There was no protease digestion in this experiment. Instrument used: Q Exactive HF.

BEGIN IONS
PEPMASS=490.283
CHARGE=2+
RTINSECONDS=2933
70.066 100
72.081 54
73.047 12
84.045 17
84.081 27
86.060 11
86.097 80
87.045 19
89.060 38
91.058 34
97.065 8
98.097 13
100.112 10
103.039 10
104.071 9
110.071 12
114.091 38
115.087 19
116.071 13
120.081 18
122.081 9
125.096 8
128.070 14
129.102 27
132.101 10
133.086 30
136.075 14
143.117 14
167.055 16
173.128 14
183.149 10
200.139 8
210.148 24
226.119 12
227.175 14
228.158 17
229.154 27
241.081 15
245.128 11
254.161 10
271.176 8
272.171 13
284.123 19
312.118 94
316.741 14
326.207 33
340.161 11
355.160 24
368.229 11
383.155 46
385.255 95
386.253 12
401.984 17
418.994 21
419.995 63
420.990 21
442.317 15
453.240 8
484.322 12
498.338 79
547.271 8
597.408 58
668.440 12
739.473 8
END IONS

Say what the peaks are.
y1 132.10; y3 385.26; y4 498.34; y5 597.41; y6 668.44; y7 739.47; b2 241.08; b3 312.12; b4 383.16; y1-H2O 114.09; y2-NH3 271.18; y3-NH3 368.23; a1 84.05; a3 284.12; a4 355.16; int. PR 254.16; Imm-P 70.07; Imm-V 72.08; Imm-L/I 86.10

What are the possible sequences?
[-17.0265]-QEAAVIPRL (confidence 0.99)

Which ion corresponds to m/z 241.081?
The annotation at m/z 241.081 is b2, which stands for the first 2 residues (QE), charge 1+.